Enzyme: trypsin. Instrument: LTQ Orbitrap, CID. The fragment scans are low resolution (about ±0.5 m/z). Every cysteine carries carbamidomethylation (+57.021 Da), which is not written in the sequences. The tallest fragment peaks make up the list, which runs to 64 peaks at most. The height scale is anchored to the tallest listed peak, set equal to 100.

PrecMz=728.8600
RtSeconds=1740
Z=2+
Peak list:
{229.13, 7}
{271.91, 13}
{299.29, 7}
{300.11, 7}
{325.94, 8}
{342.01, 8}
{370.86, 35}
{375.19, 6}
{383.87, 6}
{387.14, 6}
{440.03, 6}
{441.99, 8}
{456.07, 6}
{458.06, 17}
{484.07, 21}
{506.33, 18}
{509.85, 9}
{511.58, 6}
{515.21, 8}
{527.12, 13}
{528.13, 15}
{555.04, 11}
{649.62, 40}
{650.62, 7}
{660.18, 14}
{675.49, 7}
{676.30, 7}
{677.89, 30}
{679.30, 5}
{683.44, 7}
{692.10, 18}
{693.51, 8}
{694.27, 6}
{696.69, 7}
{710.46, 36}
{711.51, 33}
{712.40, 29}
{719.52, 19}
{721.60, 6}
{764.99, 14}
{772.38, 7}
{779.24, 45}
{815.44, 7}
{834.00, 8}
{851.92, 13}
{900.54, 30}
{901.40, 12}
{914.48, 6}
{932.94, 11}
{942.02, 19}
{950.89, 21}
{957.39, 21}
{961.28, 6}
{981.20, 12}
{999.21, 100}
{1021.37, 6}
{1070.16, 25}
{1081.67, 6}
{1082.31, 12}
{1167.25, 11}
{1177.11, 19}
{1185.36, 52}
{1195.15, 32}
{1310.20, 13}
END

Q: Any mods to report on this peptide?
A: None to report.

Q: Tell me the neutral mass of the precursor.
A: By the relation M = (m/z − 1.00728) × 2, M is 1455.705 Da.

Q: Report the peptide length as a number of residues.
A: 14 residues in total.

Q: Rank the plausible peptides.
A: SAIDAGYSSVMIDK
How sure: 0.99

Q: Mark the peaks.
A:
mz,ion
271.91,b3+
387.14,b4+
440.03,b5-H2O+
458.06,b5+
515.21,b6+
649.62,y12++
677.89,b7+
692.10,y6+
719.52,prec-H2O++
764.99,b8+
779.24,y7+
834.00,b9-H2O+
851.92,b9+
942.02,y8+
981.20,y9-H2O+
999.21,y9+
1070.16,y10+
1082.31,b11+
1167.25,y11-H2O+ or a12+
1185.36,y11+
1195.15,b12+
1310.20,b13+

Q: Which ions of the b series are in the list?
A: b3, b4, b5, b6, b7, b8, b9, b11, b12 and b13.